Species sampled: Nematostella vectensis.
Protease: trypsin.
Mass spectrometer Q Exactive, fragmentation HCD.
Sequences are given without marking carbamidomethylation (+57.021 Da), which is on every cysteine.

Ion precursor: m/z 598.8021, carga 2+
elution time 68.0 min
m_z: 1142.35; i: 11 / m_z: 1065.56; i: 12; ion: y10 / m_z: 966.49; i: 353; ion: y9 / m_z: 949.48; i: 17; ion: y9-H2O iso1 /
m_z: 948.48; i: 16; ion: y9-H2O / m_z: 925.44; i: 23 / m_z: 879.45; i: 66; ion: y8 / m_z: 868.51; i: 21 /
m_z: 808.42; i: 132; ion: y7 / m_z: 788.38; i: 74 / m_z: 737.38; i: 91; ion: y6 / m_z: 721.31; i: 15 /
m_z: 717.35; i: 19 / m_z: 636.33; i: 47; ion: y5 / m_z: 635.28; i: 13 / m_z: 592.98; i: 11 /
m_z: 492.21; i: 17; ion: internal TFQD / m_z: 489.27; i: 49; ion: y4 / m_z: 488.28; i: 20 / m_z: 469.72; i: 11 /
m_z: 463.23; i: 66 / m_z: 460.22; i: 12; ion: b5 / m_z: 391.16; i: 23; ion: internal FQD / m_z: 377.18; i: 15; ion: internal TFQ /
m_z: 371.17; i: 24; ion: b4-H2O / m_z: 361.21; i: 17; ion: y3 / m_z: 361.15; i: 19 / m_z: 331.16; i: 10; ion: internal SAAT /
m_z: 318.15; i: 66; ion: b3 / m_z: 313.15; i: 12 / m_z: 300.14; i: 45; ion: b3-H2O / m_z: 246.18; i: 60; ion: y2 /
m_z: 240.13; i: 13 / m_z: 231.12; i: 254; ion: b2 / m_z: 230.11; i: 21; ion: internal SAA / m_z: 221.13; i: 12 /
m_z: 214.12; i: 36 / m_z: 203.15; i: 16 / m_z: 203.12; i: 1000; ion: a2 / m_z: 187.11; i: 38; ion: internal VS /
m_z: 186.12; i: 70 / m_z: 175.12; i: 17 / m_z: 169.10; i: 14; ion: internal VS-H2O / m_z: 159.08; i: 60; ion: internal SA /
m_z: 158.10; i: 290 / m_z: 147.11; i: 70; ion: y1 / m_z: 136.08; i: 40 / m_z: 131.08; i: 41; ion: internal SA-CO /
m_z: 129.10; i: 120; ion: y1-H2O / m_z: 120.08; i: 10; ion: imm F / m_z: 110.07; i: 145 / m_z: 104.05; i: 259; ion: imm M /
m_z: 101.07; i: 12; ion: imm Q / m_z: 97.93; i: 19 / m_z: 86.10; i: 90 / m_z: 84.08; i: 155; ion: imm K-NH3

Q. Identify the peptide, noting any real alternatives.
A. MVSAATFQDVK
How sure: 99%

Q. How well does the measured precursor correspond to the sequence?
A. By calculation the m/z is 598.8026, which means an error of -0.9 ppm.

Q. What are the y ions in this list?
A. y1, y2, y3, y4, y5, y6, y7, y8, y9 and y10.